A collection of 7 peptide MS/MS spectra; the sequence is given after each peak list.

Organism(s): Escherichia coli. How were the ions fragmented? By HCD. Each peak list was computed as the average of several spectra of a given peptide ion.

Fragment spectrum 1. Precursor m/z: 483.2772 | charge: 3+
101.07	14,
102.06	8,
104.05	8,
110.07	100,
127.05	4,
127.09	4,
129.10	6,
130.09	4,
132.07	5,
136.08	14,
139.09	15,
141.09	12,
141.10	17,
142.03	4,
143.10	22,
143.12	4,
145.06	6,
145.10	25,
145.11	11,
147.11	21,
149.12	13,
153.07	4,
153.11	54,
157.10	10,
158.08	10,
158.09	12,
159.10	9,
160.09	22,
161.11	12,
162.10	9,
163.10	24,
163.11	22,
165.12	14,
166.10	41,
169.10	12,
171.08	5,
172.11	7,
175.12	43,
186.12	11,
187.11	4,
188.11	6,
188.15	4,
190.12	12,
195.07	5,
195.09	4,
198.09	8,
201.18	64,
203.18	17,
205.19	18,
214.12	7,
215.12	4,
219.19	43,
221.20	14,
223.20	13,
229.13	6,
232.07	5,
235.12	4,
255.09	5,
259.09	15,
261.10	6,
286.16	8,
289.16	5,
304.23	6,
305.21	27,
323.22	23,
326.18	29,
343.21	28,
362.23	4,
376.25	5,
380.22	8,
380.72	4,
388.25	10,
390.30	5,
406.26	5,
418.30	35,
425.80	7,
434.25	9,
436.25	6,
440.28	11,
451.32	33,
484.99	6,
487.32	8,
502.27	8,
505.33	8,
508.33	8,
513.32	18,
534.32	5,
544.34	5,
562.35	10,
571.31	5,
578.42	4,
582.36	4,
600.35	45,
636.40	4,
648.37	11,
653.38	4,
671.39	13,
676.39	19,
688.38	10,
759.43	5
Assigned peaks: {"158.09": "y1-NH3", "172.11": "y3²⁺", "175.12": "y1", "229.13": "y2-NH3", "305.21": "cleaved tag", "326.18": "y3-NH3", "343.21": "y3", "390.30": "a1", "418.30": "b1", "487.32": "b2-H2O", "505.33": "b2", "513.32": "y5", "544.34": "b3-H2O", "562.35": "b3", "600.35": "y6", "653.38": "y7-H2O", "671.39": "y7", "676.39": "b4", "759.43": "b5-H2O"}
Putative peptide: [iTRAQ8plex]-LSGNTASGLPAR, 99%
Calculated mass: 1446.8097 Da; Intensity explained: 24%; Protein match: Molybdopterin molybdenumtransferase (moeA, P12281); Order not fixed by the main ion series: G8-L9, P10-A11

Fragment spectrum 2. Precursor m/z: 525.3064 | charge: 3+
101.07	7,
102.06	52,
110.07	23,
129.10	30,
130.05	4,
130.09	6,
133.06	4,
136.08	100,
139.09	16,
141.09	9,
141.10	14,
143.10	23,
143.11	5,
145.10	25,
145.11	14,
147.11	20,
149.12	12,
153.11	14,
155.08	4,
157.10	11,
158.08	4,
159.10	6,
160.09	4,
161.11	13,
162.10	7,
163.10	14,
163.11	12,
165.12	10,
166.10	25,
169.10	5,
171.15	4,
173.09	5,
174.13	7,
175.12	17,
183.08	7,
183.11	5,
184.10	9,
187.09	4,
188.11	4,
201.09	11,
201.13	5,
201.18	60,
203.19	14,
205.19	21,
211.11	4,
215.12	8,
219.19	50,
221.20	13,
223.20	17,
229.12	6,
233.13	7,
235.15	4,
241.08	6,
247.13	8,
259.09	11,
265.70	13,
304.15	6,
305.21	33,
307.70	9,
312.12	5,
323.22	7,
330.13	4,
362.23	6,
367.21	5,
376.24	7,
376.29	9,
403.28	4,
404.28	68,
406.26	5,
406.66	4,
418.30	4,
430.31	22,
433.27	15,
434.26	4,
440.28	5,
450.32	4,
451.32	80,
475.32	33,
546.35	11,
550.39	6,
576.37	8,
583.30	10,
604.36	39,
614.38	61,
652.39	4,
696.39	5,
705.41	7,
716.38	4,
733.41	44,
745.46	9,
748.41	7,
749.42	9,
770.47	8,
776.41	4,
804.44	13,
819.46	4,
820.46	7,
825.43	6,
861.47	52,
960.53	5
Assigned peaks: {"102.06": "E immonium", "136.08": "Y immonium", "305.21": "cleaved tag", "307.70": "y2²⁺", "312.12": "int(AEE-H2O)", "330.13": "int(AEE)", "367.21": "y7³⁺", "376.29": "a1", "404.28": "b1", "451.32": "y1", "475.32": "b2", "576.37": "a3", "604.36": "b3", "614.38": "y2", "705.41": "a4", "733.41": "b4", "770.47": "y4", "804.44": "b5", "861.47": "b6", "960.53": "b7"}
Putative peptide: [iTRAQ8plex]-VAEEAGVYK[iTRAQ8plex], 99%
Calculated mass: 1572.8973 Da; Intensity explained: 43%; Protein match: Formate channel FocA (focA, P0AC23); Order not fixed by the main ion series: none

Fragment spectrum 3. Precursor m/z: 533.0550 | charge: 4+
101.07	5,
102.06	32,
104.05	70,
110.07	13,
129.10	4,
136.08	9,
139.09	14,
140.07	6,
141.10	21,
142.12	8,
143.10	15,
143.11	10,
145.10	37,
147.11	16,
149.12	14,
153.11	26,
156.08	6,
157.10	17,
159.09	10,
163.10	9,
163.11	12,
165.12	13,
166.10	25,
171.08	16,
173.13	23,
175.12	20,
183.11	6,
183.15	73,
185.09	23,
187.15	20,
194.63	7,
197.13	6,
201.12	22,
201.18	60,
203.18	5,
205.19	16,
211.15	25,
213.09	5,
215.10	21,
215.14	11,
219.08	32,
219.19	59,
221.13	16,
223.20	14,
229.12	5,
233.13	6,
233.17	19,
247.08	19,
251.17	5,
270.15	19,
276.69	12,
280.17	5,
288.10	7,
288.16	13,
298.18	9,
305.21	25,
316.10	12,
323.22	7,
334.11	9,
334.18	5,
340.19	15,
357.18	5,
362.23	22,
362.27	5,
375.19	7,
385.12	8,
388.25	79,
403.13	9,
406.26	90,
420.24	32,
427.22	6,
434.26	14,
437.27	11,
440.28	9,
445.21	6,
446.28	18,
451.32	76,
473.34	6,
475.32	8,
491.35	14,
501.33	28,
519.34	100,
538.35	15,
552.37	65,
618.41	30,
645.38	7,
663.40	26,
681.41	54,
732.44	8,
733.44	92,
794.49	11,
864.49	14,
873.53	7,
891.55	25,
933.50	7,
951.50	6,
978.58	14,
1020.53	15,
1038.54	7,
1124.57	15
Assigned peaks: {"102.06": "E immonium", "104.05": "M immonium", "270.15": "int(SSI-H2O)", "276.69": "y2²⁺", "280.17": "int(ISP-H2O)", "288.16": "int(SSI)", "298.18": "int(ISP)", "305.21": "cleaved tag", "316.10": "int(DMS-H2O)", "334.11": "int(DMS)", "340.19": "int(PIE)", "375.19": "int(SSIS)", "406.26": "b1", "427.22": "int(SPIE)", "437.27": "y5-H2O²⁺", "446.28": "y5²⁺", "451.32": "y1", "491.35": "a2", "501.33": "b2-H2O", "519.34": "b2", "552.37": "y2", "618.41": "b3", "663.40": "y3-H2O", "681.41": "y3", "733.44": "b4", "794.49": "y4", "864.49": "b5", "873.53": "y5-H2O", "891.55": "y5", "933.50": "b6-H2O", "951.50": "b6", "978.58": "y6", "1020.53": "b7-H2O", "1038.54": "b7"}
Putative peptide: [iTRAQ8plex]-TIVDMSSISPIETK[iTRAQ8plex], 99%
Calculated mass: 2128.1911 Da; Intensity explained: 46%; Protein match: 2-hydroxy-3-oxopropionate reductase (glxR, P77161); Order not fixed by the main ion series: none

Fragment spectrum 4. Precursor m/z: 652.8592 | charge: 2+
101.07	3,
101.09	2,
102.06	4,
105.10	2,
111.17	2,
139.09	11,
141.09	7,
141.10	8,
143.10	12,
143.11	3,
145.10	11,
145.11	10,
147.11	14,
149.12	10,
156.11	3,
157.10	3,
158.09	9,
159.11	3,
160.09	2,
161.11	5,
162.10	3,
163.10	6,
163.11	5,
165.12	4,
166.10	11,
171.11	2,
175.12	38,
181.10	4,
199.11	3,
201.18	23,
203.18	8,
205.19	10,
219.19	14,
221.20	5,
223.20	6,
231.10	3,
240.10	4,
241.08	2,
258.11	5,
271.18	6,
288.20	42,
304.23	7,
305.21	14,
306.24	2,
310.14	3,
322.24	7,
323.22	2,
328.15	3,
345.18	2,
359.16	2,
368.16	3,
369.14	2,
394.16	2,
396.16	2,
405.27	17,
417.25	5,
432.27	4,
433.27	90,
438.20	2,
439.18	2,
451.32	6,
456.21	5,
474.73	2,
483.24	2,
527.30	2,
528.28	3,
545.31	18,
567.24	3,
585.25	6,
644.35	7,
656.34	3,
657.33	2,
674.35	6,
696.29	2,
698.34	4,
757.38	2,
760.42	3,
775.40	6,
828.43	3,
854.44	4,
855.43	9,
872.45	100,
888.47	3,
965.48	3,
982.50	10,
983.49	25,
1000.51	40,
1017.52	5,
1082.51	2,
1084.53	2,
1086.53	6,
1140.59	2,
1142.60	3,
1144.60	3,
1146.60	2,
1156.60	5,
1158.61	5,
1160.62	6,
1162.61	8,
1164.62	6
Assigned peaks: {"101.07": "Q immonium", "102.06": "E immonium", "158.09": "y1-NH3", "171.11": "int(PT-CO)", "175.12": "y1", "181.10": "int(PT-H2O)", "199.11": "int(PT)", "231.10": "int(TE)", "240.10": "int(EQ-H2O)", "258.11": "int(EQ)", "271.18": "y2-NH3", "288.20": "y2", "305.21": "cleaved tag", "310.14": "int(PTE-H2O)", "328.15": "int(PTE)", "359.16": "int(TEQ)", "405.27": "a1", "417.25": "y3", "433.27": "b1", "456.21": "int(PTEQ)", "527.30": "y4-H2O", "528.28": "y4-NH3", "545.31": "y4", "585.25": "int(PTEQE)", "644.35": "p-NH3²⁺", "656.34": "y5-H2O", "657.33": "y5-NH3", "674.35": "y5", "698.34": "int(PTEQEL)", "757.38": "y6-H2O", "760.42": "b4", "775.40": "y6", "854.44": "y7-H2O", "855.43": "y7-NH3", "872.45": "y7", "888.47": "b5", "1017.52": "b6"}
Putative peptide: [iTRAQ8plex]-QPTEQELR, 99%
Calculated mass: 1303.7039 Da; Intensity explained: 53%; Order not fixed by the main ion series: none

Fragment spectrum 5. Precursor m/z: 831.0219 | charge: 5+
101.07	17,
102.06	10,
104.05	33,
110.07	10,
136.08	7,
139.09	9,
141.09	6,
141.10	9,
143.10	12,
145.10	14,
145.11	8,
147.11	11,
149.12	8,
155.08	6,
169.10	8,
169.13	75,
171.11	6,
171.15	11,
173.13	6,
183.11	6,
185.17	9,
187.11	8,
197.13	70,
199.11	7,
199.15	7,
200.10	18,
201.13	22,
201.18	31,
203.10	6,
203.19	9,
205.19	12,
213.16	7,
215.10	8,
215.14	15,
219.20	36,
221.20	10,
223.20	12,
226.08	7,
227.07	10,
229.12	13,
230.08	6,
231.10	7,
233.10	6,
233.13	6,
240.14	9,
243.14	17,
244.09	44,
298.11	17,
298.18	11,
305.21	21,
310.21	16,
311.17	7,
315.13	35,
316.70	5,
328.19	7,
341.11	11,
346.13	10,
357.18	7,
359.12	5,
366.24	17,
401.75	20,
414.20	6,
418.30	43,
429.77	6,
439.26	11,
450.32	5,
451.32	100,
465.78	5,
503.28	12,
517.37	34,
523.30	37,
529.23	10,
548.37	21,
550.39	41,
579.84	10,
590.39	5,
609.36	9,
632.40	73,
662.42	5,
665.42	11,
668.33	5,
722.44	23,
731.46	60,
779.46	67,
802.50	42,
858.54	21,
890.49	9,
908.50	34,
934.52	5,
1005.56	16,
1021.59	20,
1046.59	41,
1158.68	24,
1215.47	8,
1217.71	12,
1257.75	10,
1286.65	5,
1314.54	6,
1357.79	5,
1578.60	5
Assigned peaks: {"101.07": "Q immonium", "102.06": "E immonium", "104.05": "M immonium", "110.07": "H immonium", "226.08": "int(EGG-H2O)", "230.08": "int(GGD)", "244.09": "int(EGG)", "298.18": "int(TPV)", "305.21": "cleaved tag", "310.21": "int(PVI)", "315.13": "int(AQD)", "328.19": "int(DLV)", "346.13": "int(TED)", "357.18": "int(QDL)", "359.12": "int(EGGD)", "414.20": "int(DVAQ)", "418.30": "b1", "439.26": "int(PVIE)", "451.32": "y1", "517.37": "b2", "550.39": "y2", "609.36": "y9²⁺", "632.40": "b3", "665.42": "y3", "722.44": "y4", "731.46": "b4", "779.46": "y5", "802.50": "b5", "890.49": "y6-H2O", "908.50": "y6", "1021.59": "y7", "1158.68": "b8", "1217.71": "y9", "1257.75": "b9"}
Putative peptide: [iTRAQ8plex]-LVDVAQDLVVTEDDC[Carbamidomethyl]GTHEGIMMTPVIEGGDVK[iTRAQ8plex], 90%
Calculated mass: 4150.0734 Da; Intensity explained: 50%; Protein match: DNA-directed RNA polymerase subunit beta' (rpoC, P0A8T7); Order not fixed by the main ion series: Q6-L8, V10-T24, P25-V26

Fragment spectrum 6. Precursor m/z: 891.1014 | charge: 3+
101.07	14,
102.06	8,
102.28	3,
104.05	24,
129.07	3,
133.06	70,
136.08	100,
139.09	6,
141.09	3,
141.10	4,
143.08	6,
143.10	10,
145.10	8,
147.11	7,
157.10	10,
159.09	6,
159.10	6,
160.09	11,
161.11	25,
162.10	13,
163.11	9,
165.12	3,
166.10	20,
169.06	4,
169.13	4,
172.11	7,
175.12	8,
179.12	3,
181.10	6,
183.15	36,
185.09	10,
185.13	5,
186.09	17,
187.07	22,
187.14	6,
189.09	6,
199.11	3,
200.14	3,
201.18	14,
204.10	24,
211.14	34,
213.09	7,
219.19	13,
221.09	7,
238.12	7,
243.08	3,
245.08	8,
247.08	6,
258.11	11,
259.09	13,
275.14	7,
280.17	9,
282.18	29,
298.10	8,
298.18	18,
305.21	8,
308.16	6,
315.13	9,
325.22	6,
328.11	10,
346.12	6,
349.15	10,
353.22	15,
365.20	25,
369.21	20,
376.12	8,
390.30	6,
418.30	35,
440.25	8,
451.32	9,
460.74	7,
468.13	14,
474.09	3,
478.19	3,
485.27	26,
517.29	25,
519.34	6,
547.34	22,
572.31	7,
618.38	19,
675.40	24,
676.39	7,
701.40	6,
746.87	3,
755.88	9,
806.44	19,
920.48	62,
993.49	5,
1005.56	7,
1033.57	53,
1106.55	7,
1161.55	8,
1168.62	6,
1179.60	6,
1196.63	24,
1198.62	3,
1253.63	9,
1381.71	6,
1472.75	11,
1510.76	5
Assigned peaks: {"101.07": "Q immonium", "102.06": "E immonium", "104.05": "M immonium", "129.07": "int(AG)", "133.06": "y1", "136.08": "Y immonium", "143.08": "int(AA)", "157.10": "int(SP-CO)", "183.15": "int(PL-CO)", "185.09": "int(SP)", "185.13": "int(LA)", "186.09": "y2-H2O", "187.07": "y2-NH3", "204.10": "y2", "211.14": "int(PL)", "221.09": "int(YG)", "245.08": "int(DE)", "247.08": "int(MD)", "258.11": "y3-NH3", "275.14": "y3", "280.17": "int(ISP-H2O)", "282.18": "int(PLA)", "298.18": "int(ISP)", "305.21": "cleaved tag", "315.13": "int(GQE)", "328.11": "int(DET-H2O)", "346.12": "int(DET)", "349.15": "int(YGQ)", "353.22": "int(PLAA)", "369.21": "int(SPLA)", "376.12": "int(EMD)", "390.30": "a1", "418.30": "b1", "478.19": "int(YGQE)", "485.27": "y5", "547.34": "b2", "572.31": "y6", "618.38": "b3", "675.40": "b4", "676.39": "b4 iso1", "806.44": "b5", "920.48": "b6", "1005.56": "a7", "1033.57": "b7", "1161.55": "y11", "1168.62": "a8", "1179.60": "b8-NH3", "1196.63": "b8", "1381.71": "b10", "1510.76": "b11"}
Putative peptide: [iTRAQ8plex]-LEAGMNLYGQEMDETISPLAAN, 99%
Calculated mass: 2670.2824 Da; Intensity explained: 69%; Protein match: Aminomethyltransferase (gcvT, P27248); Order not fixed by the main ion series: G9-Q10, M12-I16, P18-L19

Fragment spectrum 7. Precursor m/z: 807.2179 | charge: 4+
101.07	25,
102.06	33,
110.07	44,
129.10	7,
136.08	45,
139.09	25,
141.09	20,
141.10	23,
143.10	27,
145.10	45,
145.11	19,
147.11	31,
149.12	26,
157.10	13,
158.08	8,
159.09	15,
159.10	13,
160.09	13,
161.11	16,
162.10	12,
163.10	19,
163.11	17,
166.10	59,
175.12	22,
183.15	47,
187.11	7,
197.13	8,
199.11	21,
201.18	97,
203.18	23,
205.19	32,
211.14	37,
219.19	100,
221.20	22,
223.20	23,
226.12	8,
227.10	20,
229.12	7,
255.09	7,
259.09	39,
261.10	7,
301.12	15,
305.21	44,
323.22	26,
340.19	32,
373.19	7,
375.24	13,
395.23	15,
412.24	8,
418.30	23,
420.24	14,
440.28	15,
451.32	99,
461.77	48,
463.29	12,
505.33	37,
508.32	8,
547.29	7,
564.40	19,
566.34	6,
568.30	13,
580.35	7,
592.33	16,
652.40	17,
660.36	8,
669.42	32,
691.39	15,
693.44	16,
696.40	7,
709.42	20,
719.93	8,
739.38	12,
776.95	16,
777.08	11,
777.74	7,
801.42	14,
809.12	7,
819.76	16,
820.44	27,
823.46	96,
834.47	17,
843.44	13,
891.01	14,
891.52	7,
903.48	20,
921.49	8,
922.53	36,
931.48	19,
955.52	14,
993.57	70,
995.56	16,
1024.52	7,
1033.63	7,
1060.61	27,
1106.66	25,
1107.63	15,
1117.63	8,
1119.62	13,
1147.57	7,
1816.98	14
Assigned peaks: {"102.06": "E immonium", "305.21": "cleaved tag", "340.19": "int(PLE)", "451.32": "y1", "505.33": "b2", "564.40": "y2", "568.30": "int(PLELD)", "652.40": "b3", "669.42": "y6²⁺", "691.39": "b4-H2O", "693.44": "y3", "709.42": "b4", "719.93": "y7²⁺", "776.95": "y8²⁺", "823.46": "b5", "834.47": "y9²⁺", "891.01": "y10²⁺", "891.52": "y10²⁺ iso1", "922.53": "b6", "955.52": "y11²⁺", "993.57": "b7", "1060.61": "y13²⁺", "1106.66": "b8"}
Putative peptide: [iTRAQ8plex]-TVFGNVALPLELDNTPK[iTRAQ8plex]DEIK[iTRAQ8plex], 99%
Calculated mass: 3224.8425 Da; Intensity explained: 31%; Order not fixed by the main ion series: T1-V2, P9-L10, P16-D18